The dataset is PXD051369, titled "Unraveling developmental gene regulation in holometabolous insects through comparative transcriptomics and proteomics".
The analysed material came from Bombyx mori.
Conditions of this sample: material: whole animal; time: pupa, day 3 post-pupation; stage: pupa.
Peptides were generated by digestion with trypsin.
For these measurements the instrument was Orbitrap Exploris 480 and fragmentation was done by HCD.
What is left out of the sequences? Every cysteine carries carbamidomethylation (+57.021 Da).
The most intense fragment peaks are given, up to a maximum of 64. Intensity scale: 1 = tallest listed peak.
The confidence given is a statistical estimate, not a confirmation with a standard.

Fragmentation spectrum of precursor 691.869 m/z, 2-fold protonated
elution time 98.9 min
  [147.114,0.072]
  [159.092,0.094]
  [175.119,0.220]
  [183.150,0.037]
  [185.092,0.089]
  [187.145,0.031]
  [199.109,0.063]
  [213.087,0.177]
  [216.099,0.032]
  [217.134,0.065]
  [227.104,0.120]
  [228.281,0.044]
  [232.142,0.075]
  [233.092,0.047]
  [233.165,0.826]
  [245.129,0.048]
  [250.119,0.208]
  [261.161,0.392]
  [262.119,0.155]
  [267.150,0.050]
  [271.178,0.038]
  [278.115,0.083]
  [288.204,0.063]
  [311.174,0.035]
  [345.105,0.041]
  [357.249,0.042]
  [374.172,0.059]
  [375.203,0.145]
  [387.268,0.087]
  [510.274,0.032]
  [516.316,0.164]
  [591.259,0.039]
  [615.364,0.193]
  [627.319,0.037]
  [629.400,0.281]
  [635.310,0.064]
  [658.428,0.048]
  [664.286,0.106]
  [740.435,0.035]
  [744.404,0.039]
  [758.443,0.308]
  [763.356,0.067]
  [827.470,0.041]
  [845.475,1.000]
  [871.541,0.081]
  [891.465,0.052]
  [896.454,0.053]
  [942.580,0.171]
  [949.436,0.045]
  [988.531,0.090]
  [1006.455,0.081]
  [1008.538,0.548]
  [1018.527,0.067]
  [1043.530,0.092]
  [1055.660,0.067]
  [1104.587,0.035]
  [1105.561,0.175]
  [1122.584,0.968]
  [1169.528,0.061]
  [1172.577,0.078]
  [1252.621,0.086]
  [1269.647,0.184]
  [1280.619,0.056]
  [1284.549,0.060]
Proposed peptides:
#1 LFNYSEIEVLR - 99%
Modified residues: none; Chemical formula: C64H99N15O19; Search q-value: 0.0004; Protein: 1,4-alpha-glucan branching enzyme (A0A8R2GAR6); Measured neutral mass: 1381.723 Da
Marked peaks: 175.119 -> y(1), 233.165 -> a(2), 250.119 -> internal NY-28, 261.161 -> b(2), 262.119 -> internal FN, 271.178 -> y(2)-17, 278.115 -> internal NY, 288.204 -> y(2), 375.203 -> b(3), 516.316 -> y(4), 629.400 -> y(5), 740.435 -> y(6)-18, 758.443 -> y(6), 827.470 -> y(7)-18, 845.475 -> y(7), 1008.538 -> y(8), 1105.561 -> y(9)-17, 1122.584 -> y(9), 1252.621 -> y(10)-17, 1269.647 -> y(10)